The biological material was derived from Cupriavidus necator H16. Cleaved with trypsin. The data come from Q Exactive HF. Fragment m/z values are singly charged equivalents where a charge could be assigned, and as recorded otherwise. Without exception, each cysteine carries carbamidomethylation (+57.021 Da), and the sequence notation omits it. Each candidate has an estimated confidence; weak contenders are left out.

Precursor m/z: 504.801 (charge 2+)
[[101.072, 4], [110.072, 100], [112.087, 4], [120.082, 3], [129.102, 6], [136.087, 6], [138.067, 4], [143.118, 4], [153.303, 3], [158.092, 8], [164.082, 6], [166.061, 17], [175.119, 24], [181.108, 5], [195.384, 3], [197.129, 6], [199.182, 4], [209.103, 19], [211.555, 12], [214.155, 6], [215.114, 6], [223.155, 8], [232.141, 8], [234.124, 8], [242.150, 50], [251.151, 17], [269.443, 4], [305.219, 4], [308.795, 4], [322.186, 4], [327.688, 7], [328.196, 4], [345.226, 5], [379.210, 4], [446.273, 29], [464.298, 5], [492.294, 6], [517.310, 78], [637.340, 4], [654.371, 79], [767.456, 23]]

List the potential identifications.
1. AGIIHATIGR (0.99)

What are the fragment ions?
- 110.072: imm. H
- 654.371: y6
- 517.310: y5
- 242.150: b3
- 446.273: y4
- 175.119: y1
- 767.456: y7
- 209.103: internal HA
- 251.151: internal IH
- 158.092: y1-NH3
- 232.141: y2
- 223.155: internal IH-CO
- 327.688: y6^2
- 215.114: y2-NH3
- 214.155: a3
- 492.294: b5
- 345.226: y3
- 181.108: internal HA-CO
- 464.298: a5
- 112.087: imm. R-NH3
- 328.196: y3-NH3
- 637.340: y6-NH3
- 322.186: internal IHA
- 101.072: a2